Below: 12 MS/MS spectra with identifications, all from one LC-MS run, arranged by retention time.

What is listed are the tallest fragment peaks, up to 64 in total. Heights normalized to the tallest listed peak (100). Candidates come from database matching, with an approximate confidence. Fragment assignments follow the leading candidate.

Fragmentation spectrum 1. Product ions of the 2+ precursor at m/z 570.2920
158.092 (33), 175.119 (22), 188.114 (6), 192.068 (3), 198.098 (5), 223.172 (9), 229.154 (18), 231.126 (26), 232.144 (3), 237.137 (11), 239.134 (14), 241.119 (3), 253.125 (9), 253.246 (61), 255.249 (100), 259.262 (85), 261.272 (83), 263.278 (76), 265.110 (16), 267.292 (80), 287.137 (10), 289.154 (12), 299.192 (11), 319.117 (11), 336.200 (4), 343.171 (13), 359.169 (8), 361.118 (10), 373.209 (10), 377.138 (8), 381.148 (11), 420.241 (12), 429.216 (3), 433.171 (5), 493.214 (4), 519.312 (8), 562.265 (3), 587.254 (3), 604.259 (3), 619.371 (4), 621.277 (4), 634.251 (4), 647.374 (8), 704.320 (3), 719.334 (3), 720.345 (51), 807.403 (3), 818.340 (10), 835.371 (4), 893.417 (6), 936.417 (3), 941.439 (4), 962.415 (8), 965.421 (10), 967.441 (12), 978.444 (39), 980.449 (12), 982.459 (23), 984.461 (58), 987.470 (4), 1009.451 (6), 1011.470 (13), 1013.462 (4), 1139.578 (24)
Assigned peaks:
- 158.092: y1-NH3
- 175.119: y1
- 232.144: y2
- 420.241: b1
- 493.214: y4
- 519.312: b2
- 604.259: y5-NH3
- 619.371: a3
- 621.277: y5
- 647.374: b3
- 720.345: y6
- 807.403: b4
- 1139.578: precursor
Leading candidate: [TMTpro]-DVQC[Carbamidomethyl]TGR
Conf.: 0.90
Competing matches: none
Molecular formula: C39[13C]7H79N13[15N]2O16S
Precursor error: -2.7 ppm
Precursor neutral mass: 1138.569 Da

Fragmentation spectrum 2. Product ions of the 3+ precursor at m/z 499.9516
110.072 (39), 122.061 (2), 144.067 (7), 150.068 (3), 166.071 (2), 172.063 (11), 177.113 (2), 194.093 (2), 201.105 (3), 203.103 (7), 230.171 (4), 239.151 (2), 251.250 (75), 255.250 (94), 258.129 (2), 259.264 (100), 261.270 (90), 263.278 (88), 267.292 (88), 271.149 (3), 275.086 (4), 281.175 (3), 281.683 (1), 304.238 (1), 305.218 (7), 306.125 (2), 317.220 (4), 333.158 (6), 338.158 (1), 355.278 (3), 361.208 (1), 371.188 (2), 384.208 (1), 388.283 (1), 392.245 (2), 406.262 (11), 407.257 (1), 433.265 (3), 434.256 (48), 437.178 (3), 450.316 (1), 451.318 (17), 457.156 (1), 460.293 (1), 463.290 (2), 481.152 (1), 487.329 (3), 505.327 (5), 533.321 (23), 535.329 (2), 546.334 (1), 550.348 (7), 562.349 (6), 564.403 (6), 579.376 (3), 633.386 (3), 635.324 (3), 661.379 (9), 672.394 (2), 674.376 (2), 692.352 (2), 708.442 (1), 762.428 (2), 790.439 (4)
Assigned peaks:
- 281.683: y2-NH3^2+
- 406.262: a1
- 434.256: b1
- 451.318: y1
- 505.327: a2
- 533.321: b2
- 562.349: y2-NH3
- 579.376: y2
- 633.386: a3
- 661.379: b3
Leading candidate: [TMTpro]-EVQEEQK[TMTpro]
Conf.: 0.95
Competing matches: none
Molecular formula: C52[13C]14H110N12[15N]4O22
Precursor error: -0.1 ppm
From protein: NAD(P)H dehydrogenase [quinone] 1 (Nqo1, G3I015)
Protein positions: 242-248
Precursor neutral mass: 1496.833 Da

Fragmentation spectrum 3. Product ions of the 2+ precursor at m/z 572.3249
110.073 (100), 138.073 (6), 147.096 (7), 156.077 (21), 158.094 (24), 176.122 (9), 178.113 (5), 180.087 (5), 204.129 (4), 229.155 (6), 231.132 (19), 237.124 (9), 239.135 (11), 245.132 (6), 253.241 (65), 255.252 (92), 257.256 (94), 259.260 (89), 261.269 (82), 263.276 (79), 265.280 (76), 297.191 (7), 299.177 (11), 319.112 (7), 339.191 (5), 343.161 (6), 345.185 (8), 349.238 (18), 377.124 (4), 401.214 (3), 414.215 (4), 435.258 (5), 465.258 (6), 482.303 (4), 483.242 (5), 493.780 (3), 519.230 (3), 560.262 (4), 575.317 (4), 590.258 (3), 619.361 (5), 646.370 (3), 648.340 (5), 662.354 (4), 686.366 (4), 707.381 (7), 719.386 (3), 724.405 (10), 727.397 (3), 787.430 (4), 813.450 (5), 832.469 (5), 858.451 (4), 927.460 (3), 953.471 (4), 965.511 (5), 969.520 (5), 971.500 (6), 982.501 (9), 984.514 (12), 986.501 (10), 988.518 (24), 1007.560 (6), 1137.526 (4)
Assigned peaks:
- 110.073: imm(H)
- 158.094: y1-NH3
- 465.258: y4-NH3
- 707.381: y6-NH3
- 719.386: b4
- 724.405: y6
- 832.469: b5
- 969.520: b6
Leading candidate: [TMTpro]-DLEGLHR
Conf.: 0.90
Competing matches: none
Molecular formula: C43[13C]7H83N13[15N]2O15
Precursor error: -1.4 ppm
Precursor neutral mass: 1142.635 Da

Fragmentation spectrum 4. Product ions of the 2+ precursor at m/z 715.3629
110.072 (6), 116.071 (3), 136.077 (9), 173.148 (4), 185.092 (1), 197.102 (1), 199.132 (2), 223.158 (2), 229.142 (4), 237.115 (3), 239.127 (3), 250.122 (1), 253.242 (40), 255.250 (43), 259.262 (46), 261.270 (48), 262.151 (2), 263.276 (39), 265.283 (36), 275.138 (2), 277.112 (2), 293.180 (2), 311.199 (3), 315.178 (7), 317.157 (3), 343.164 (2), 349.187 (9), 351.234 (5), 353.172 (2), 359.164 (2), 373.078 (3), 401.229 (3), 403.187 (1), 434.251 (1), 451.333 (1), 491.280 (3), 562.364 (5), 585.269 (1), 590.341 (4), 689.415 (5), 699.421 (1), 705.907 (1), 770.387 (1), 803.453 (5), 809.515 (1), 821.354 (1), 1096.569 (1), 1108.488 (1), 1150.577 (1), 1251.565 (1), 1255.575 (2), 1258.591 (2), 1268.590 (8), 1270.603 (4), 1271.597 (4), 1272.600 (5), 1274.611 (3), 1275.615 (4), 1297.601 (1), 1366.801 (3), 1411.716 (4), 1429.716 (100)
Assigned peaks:
- 136.077: imm(Y)
- 262.151: y2
- 359.164: y3-H2O
- 491.280: b2
- 590.341: b3
- 689.415: b4
- 803.453: b5
- 1150.577: b8-H2O
- 1429.716: precursor
Leading candidate: [TMTpro]-GEVVNYSDSR
Conf.: 0.90
Competing matches: none
Molecular formula: C54[13C]7H97N15[15N]2O22
Precursor error: -4.0 ppm
Precursor neutral mass: 1428.711 Da

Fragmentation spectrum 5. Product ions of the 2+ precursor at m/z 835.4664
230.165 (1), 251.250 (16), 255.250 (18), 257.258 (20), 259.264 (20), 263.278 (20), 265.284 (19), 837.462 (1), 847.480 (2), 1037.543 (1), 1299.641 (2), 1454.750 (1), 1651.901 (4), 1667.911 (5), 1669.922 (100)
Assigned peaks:
- 847.480: b5
- 1037.543: y6
- 1669.922: precursor
Leading candidate: [TMTpro]-VTQVDNEEK[TMTpro]
Conf.: 0.90
Competing matches: none
Molecular formula: C59[13C]14H122N14[15N]4O25
Precursor error: +0.2 ppm
Precursor neutral mass: 1668.918 Da

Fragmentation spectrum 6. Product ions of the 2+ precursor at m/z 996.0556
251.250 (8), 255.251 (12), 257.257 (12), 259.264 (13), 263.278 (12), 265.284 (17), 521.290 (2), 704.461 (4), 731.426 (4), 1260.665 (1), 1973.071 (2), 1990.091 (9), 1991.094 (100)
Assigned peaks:
- 521.290: b2
- 704.461: y4
- 731.426: b4
- 1260.665: y9
- 1991.094: precursor
Leading candidate: [TMTpro]-SEPIPETNDGPVK[TMTpro]
Conf.: 0.90
Competing matches: none
Molecular formula: C75[13C]14H145N17[15N]4O29
Precursor error: +4.9 ppm
Precursor neutral mass: 1990.097 Da

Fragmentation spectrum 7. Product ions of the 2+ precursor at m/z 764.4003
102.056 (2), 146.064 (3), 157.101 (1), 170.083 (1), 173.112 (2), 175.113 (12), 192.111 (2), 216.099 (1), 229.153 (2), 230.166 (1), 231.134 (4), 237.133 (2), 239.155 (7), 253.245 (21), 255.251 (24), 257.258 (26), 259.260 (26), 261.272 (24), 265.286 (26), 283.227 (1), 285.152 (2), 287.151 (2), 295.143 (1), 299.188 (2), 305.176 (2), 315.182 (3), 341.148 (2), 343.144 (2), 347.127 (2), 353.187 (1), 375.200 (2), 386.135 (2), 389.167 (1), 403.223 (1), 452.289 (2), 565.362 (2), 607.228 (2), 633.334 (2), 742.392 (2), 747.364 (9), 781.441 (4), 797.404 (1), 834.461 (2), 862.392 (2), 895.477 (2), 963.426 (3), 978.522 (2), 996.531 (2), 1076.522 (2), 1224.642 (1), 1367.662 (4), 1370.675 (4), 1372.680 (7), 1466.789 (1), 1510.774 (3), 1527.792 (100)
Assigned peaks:
- 102.056: imm(E)
- 452.289: b1
- 565.362: b2
- 747.364: y6
- 781.441: b4
- 862.392: y7
- 895.477: b5
- 963.426: y8
- 978.522: b6-H2O
- 996.531: b6
- 1076.522: y9
- 1224.642: b8
- 1527.792: precursor
Leading candidate: [TMTpro]-FITDNTVEER
Conf.: 0.90
Competing matches: none
Molecular formula: C60[13C]7H107N15[15N]2O23
Precursor error: -2.7 ppm
Precursor neutral mass: 1526.786 Da

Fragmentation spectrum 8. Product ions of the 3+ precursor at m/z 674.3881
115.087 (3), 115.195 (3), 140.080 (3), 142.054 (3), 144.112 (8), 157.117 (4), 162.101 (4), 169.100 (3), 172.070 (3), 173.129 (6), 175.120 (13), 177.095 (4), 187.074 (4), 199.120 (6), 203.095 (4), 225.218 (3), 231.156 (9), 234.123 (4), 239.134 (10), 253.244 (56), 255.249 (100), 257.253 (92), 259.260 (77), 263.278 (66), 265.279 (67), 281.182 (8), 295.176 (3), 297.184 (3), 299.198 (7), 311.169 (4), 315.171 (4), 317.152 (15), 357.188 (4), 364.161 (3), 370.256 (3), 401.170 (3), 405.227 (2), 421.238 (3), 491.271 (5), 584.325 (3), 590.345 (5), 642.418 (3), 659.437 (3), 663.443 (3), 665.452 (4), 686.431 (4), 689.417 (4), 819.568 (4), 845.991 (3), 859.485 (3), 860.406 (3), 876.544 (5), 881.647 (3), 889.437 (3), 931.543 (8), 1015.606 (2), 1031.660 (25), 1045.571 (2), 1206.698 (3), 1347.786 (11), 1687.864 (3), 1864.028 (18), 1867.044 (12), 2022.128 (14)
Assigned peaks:
- 175.120: y1
- 491.271: b2
- 590.345: b3
- 689.417: b4
- 819.568: y4
- 1031.660: y6
Leading candidate: [TMTpro]-GEVVEGDPDK[TMTpro]VLR
Conf.: 0.90
Competing matches: none
Molecular formula: C76[13C]14H151N19[15N]4O28
Precursor error: -1.3 ppm
Precursor neutral mass: 2020.142 Da

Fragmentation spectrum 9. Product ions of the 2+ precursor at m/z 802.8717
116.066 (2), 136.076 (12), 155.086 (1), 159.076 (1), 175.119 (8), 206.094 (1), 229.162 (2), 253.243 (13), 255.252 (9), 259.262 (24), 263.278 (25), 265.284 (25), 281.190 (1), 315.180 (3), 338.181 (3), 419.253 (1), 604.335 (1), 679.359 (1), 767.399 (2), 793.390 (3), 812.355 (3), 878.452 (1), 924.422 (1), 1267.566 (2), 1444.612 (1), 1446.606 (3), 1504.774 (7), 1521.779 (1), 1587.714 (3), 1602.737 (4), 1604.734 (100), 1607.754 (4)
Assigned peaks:
- 136.076: imm(Y)
- 175.119: y1
- 338.181: y2
- 419.253: b1
- 793.390: b4
- 812.355: y6
- 924.422: b5
- 1267.566: b8
- 1604.734: precursor
Leading candidate: [TMTpro]-NMQDMVEDYR
Conf.: 0.90
Competing matches: none
Molecular formula: C60[13C]7H106N16[15N]2O23S2
Precursor error: -0.4 ppm
Precursor neutral mass: 1603.729 Da

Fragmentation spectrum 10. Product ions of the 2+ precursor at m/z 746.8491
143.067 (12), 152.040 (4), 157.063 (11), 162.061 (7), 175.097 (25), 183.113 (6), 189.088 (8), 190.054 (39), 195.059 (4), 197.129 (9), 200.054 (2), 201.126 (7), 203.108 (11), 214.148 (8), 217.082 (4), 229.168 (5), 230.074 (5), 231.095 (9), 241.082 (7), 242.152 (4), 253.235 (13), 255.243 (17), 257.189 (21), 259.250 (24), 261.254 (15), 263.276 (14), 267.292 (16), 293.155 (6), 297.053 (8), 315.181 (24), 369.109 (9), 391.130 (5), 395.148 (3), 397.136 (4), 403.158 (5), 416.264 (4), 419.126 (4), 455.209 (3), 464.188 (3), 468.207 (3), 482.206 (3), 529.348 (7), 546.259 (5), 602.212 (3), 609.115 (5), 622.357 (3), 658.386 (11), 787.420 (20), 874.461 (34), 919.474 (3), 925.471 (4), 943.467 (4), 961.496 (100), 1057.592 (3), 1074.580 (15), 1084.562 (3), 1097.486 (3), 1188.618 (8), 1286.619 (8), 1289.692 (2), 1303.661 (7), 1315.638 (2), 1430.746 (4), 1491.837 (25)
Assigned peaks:
- 162.061: a1
- 189.088: SE-CO internal
- 190.054: b1
- 217.082: SE internal
- 241.082: b2-CH4SO
- 242.152: IQ internal
- 391.130: a3
- 416.264: y3
- 419.126: b3
- 468.207: b4-CH4SO
- 529.348: y4
- 602.212: b5-NH3
- 658.386: y5
- 787.420: y6
- 874.461: y7
- 943.467: y8-H2O
- 961.496: y8
- 1074.580: y9
- 1188.618: y10
- 1286.619: y11-NH3
- 1303.661: y11
Leading candidate: [Acetyl]-M[Oxidation]DNLSSEEIQLR
Conf.: 0.99
Competing matches: none
Molecular formula: C60H101N17O25S
Precursor error: -2.6 ppm
Precursor neutral mass: 1491.684 Da

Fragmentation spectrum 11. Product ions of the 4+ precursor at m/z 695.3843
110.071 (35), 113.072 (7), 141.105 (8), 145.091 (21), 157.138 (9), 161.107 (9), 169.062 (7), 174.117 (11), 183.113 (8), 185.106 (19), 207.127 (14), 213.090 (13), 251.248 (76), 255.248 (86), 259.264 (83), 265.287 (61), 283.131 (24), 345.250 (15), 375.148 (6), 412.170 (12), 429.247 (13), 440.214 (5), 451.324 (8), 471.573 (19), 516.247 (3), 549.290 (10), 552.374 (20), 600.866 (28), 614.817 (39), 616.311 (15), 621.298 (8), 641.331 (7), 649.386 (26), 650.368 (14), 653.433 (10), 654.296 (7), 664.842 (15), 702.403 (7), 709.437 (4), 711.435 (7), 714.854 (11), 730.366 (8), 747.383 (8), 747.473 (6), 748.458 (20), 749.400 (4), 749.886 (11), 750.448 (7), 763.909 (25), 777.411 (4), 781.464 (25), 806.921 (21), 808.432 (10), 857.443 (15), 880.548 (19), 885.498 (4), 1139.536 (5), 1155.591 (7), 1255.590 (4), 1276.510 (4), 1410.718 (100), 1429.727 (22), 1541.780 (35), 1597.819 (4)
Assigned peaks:
- 110.071: imm(H)
- 451.324: y1
- 549.290: b7^2+
- 552.374: y2
- 614.817: b8^2+
- 781.464: y5
- 806.921: b12^2+
- 857.443: b13^2+
- 880.548: y6
- 885.498: b5
- 1155.591: b20-H2O^2+
- 1410.718: b10-H2O
Leading candidate: [TMTpro]-C[Carbamidomethyl]LAVHPDMVTIATGQVAGTTK[TMTpro]
Conf.: 0.90
Competing matches: none
Molecular formula: C108[13C]14H206N28[15N]4O36S2
Precursor error: +0.6 ppm
Precursor neutral mass: 2777.508 Da

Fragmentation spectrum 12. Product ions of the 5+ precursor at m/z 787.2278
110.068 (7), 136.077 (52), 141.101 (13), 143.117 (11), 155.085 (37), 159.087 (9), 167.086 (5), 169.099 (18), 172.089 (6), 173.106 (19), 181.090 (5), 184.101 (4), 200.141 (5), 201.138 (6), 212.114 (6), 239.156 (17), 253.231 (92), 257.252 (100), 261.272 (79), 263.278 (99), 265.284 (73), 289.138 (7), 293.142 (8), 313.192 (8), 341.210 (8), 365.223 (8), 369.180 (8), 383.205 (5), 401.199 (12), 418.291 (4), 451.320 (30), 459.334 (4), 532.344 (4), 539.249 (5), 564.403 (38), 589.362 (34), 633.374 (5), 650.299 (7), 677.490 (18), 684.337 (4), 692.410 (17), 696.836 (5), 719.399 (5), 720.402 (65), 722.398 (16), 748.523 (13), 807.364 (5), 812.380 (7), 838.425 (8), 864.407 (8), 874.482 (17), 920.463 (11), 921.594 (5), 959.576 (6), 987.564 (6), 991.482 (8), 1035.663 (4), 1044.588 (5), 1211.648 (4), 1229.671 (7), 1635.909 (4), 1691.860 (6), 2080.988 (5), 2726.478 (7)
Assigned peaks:
- 136.077: imm(Y)
- 418.291: b1
- 451.320: y1
- 532.344: b3
- 564.403: y2
- 589.362: b4
- 677.490: y3
- 692.410: a5
- 720.402: b5
- 748.523: y4
- 874.482: b7
- 987.564: b8
- 1035.663: y7
- 1044.588: b9
- 1211.648: b11-H2O
- 1229.671: b11
Leading candidate: [TMTpro]-LGGGMPGLGQGPPTDAPAVDTAEQVYISSLALLK[TMTpro]
Conf.: 0.90
Competing matches: none
Molecular formula: C163[13C]14H289N39[15N]4O54S
Precursor error: -6.0 ppm
From protein: 26S proteasome non-ATPase regulatory subunit 14 (Psmd14, G3I179)
Protein positions: 7-40
Precursor neutral mass: 3931.103 Da

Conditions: The sample was taken from Cricetulus griseus. Sample details: run type: fraction series; strain: CHO-K1 GS; material: cells; extract: tryptic peptides, high pH reversed-phase fraction; fraction: fraction 1. Proteins were cut into peptides with trypsin. Acquisition was done on timsTOF Pro.